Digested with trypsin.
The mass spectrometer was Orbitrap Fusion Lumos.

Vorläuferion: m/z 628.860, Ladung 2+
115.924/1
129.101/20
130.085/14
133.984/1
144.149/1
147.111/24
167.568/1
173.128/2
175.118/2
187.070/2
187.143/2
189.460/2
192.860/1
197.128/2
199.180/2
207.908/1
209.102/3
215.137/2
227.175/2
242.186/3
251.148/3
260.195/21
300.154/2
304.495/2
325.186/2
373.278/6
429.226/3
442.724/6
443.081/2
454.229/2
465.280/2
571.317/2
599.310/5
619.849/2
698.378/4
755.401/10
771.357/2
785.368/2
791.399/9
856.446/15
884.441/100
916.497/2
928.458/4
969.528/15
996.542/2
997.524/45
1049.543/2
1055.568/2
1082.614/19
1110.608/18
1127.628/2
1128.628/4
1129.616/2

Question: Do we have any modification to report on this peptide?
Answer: No, nothing to report.

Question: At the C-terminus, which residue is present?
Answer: That is lysine (K).

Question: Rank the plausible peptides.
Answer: IAREEVGEILK
Estimated probability: 99%

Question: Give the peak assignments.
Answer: 129.101 [y1-H2O]; 130.085 [y1-NH3]; 147.111 [y1]; 187.070 [internal-GE]; 199.180 [internal-IL-CO]; 227.175 [internal-IL]; 242.186 [y2-H2O]; 260.195 [y2]; 300.154 [internal-GEI]; 373.278 [y3]; 442.724 [b8²⁺]; 571.317 [a5]; 599.310 [b5]; 619.849 [precursor-H2O²⁺]; 698.378 [b6]; 755.401 [b7]; 856.446 [a8]; 884.441 [b8]; 916.497 [y8]; 969.528 [a9]; 997.524 [b9]; 1055.568 [y9-NH3]; 1082.614 [a10]; 1110.608 [b10]